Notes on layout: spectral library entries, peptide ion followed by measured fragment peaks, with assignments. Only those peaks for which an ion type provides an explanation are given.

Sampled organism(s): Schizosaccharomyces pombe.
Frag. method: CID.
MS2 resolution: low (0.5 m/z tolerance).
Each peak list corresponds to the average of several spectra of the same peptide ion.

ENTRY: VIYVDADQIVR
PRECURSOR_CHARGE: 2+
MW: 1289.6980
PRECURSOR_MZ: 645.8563
m/z          相対強度         帰属
--------------------------------------
213.10       85           b2+
274.20       155          y2+
376.20       155          b3+
387.30       110          y3+
447.30       96           a4+
475.30       132          b4+
515.40       119          y4+
539.90       547          y9++
590.30       119          b5+
630.40       260          y5+
636.60       303          precursor-H2O++
661.40       68           b6+
701.40       221          y6+
776.40       73           b7+
816.40       887          y7+
817.50       84           y7+ 13C
904.40       119          b8+
915.50       408          y8+
1017.50      267          b9+
1078.50      1000         y9+
1079.50      120          y9+ 13C
1116.60      425          b10+
1117.60      60           b10+ 13C
Certainty: firm

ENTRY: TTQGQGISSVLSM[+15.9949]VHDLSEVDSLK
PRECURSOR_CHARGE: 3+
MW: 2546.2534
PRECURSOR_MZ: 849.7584
m/z          相対強度         帰属
--------------------------------------
777.10       291          y7+
782.60       472          y22+++
829.60       1000         b16++
887.80       185          y16++
931.70       848          y17++
988.20       151          y18++ or y9-NH3+
1016.70      682          y19++
1072.20      155          b11+
1101.10      88           b21++
1109.30      943          y21++
Certainty: firm

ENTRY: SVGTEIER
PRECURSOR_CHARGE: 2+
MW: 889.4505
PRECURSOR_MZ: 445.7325
m/z          相対強度         帰属
--------------------------------------
159.10       169          a2+
187.10       147          b2+
304.20       17           y2+
345.20       22           b4+
417.30       51           y3+
436.60       751          precursor-H2O++
474.20       14           b5+
546.30       57           y4+
647.30       35           y5+
648.40       14           y5+ 13C
686.30       73           y6-H2O+
704.30       1000         y6+
705.30       78           y6+ 13C
Certainty: firm